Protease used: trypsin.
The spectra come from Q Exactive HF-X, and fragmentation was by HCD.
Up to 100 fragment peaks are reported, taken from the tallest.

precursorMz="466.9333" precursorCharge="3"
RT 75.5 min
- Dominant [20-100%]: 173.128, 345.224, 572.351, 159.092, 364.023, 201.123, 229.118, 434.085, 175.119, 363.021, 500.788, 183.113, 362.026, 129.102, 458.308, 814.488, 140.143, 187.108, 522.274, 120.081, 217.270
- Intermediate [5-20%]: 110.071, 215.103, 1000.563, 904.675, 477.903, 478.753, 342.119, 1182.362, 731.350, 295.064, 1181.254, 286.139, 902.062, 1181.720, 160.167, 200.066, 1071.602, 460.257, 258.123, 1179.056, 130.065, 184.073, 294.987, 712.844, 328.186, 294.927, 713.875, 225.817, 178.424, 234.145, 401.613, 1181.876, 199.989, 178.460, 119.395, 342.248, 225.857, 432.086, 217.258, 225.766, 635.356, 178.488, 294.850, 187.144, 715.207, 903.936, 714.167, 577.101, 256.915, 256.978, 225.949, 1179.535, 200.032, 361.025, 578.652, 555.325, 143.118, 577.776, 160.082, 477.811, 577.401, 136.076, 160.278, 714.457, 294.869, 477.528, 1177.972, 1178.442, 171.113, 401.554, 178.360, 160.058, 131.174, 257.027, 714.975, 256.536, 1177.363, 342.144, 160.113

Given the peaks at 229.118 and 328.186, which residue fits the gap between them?
A gap of 99.068 fits valine (V), residue mass 99.068.

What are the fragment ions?
y1+ (175.119), y3+ (345.224), y4+ (458.308), y5+ (572.351), y6+ (814.488), y7+ (1000.563), y7++ (500.788), y8+ (1071.602), b2+ (229.118), b3+ (328.186), y5-NH3+ (555.325), a2+ (201.123), int. DVA (286.139), W immonium (159.092)

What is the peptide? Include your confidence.
LDVAWK[+114.0429]NLAVR (99%)

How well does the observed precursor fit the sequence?
Using the theoretical m/z of 466.9333, one obtains an error of +0.1 ppm.